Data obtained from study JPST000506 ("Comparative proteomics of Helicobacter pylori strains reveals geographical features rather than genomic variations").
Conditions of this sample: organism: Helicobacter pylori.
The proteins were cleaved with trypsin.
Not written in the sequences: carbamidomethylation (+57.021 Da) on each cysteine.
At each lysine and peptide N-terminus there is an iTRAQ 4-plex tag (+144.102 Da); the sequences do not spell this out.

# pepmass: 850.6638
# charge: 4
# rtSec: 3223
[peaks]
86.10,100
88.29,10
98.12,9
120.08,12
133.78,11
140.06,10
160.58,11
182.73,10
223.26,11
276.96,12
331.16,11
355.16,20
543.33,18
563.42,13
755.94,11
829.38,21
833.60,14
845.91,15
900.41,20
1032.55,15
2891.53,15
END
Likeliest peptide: DSLGDFIEHYAQLGPSSPEQLAAGAEEGGGPR, tentative, 60%
Assigned peaks: 86.10 imm L/I; 120.08 imm F; 355.16 internal PEQ; 829.38 y9; 845.91 b14++; 900.41 y10